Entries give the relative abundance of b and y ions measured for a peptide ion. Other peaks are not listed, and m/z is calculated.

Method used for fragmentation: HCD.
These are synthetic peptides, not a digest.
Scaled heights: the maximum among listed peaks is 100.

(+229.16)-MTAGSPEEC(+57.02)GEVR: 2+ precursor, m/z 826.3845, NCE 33
```text
175.119,"60" y1
274.187,"100" y2
361.211,"86" b1
403.230,"2" y3
460.251,"8" y4
462.258,"43" b2
488.214,"2" y8^2
533.295,"33" b3
590.317,"19" b4
620.282,"31" y5
677.349,"53" b5
749.325,"21" y6
878.367,"1" y7
903.444,"18" b7
975.420,"21" y8
1032.487,"15" b8
1062.452,"6" y9
1119.474,"17" y10
1190.511,"15" y11
1192.518,"4" b9
1249.539,"2" b10
1291.558,"25" y12
1378.582,"17" b11
1477.650,"5" b12
```

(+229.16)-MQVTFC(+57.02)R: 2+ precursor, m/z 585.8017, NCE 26
```text
175.119,"100" y1
361.211,"69" b1
482.218,"15" y3
489.269,"45" b2
583.266,"33" y4
588.338,"65" b3
682.334,"19" y5
689.385,"83" b4
810.393,"83" y6
836.454,"72" b5
996.484,"63" b6
```

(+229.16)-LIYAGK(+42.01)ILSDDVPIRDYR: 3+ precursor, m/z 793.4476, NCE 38
```text
175.119,"10" y1
338.182,"100" y2
343.254,"21" b1
410.227,"6" y6^2
453.209,"3" y3
456.338,"14" b2
459.287,"3" b6^2
459.761,"28" y7^2
517.275,"8" y8^2
619.402,"11" b3
674.846,"1" y11^2
690.439,"8" b4
747.460,"4" b5
819.447,"3" y6
844.952,"3" y14^2
880.471,"2" y15^2
917.566,"16" b6
962.002,"6" y16^2
1018.544,"5" y17^2
1021.080,"29" b16^2
1030.650,"10" b7
1033.542,"3" y8
1102.612,"2" b17^2
1143.734,"2" b8
1345.793,"2" b10
1460.820,"5" b11
```

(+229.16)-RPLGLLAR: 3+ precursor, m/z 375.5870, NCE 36
```text
175.119,"97" y1
180.124,"2" y3^2
193.639,"19" b1^2
236.666,"6" y4^2
242.166,"1" b2^2
246.156,"34" y2
298.708,"2" b3^2
321.719,"2" y6^2
327.218,"24" b4^2
359.240,"72" y3
383.760,"53" b5^2
386.271,"7" b1
440.303,"38" b6^2
472.324,"25" y4
475.821,"12" b7^2
529.346,"100" y5
642.430,"20" y6
653.430,"8" b4
739.482,"49" y7
766.514,"17" b5
879.598,"3" b6
```

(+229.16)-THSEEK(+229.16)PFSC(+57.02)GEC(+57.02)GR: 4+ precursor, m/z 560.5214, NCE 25
```text
175.119,"11" y1
234.642,"11" b2^2
278.158,"10" b3^2
342.679,"13" b4^2
369.637,"11" y6^2
390.889,"83" b6^3
392.171,"13" y3
407.201,"19" b5^2
413.153,"6" y7^2
423.240,"11" b7^3
468.277,"20" b2
472.263,"32" b8^3
501.273,"27" b9^3
521.214,"6" y4
535.213,"58" y9^2
554.617,"36" b10^3
578.235,"37" y5
585.830,"100" b6^2
591.270,"7" y13^3
616.638,"7" b12^3
707.890,"14" b8^2
713.842,"14" y10^2
738.266,"28" y6
751.406,"8" b9^2
778.363,"19" y11^2
825.298,"33" y7
831.422,"7" b10^2
842.885,"13" y12^2
886.401,"10" y13^2
972.366,"8" y8
1069.419,"27" y9
```

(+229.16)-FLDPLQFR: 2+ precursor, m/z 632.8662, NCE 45
```text
175.119,"29" y1
322.187,"9" y2
377.239,"33" b1
450.246,"4" y3
490.323,"16" b2
563.330,"4" y4
605.350,"73" b3
660.383,"100" y5
702.402,"6" b4
```